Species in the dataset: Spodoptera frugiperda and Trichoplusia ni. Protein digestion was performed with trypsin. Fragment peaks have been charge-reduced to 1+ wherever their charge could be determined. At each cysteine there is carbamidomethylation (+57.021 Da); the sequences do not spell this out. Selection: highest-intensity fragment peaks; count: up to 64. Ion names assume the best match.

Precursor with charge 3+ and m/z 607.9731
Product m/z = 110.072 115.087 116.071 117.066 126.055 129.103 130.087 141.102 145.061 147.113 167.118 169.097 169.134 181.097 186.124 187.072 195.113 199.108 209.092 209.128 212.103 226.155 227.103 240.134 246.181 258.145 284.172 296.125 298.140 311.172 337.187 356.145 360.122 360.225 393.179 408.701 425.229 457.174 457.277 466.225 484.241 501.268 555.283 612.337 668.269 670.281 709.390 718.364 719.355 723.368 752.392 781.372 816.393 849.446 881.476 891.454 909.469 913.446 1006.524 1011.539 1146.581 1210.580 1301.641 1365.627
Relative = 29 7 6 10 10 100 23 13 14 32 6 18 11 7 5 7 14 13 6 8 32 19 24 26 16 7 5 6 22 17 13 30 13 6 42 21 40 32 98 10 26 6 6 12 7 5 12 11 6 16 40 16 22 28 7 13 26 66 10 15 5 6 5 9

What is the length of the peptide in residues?
It contains 16 residues.

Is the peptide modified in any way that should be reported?
Modified: yes (oxidation on M11).

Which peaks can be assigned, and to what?
m/z 147.113: y1
m/z 246.181: y2
m/z 360.225: y3
m/z 457.277: y4
m/z 816.393: y7
m/z 408.701: y7++
m/z 913.446: y8
m/z 1210.580: y11
m/z 226.155: b2
m/z 484.241: b4
m/z 612.337: b5
m/z 709.390: b6
m/z 909.469: b8
m/z 1006.524: b9
m/z 1365.627: b12
m/z 129.103: y1-H2O
m/z 130.087: y1-NH3
m/z 555.283: y5-NH3
m/z 752.392: y7-CH4SO
m/z 849.446: y8-CH4SO
m/z 1146.581: y11-CH4SO
m/z 209.128: b2-NH3
m/z 337.187: b3-H2O
m/z 169.097: b3-H2O++
m/z 466.225: b4-H2O
m/z 891.454: b8-H2O
m/z 1301.641: b12-CH4SO
m/z 881.476: a8
m/z 298.140: internal PAE
m/z 311.172: internal PNV
m/z 356.145: internal PEE
m/z 360.122: internal PM[+15.9949]D
m/z 457.174: internal PPM[+15.9949]D
m/z 668.269: internal PPM[+15.9949]DPN

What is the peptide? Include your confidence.
#1 KPEEKPAEPPM[+15.9949]DPNVK, 0.99

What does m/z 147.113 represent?
m/z 147.113 represents y1, namely the last residue (K), charge 1+.

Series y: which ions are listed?
y1, y2, y3, y4, y7, y8 and y11.

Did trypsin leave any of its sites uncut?
Missed cleavages: none.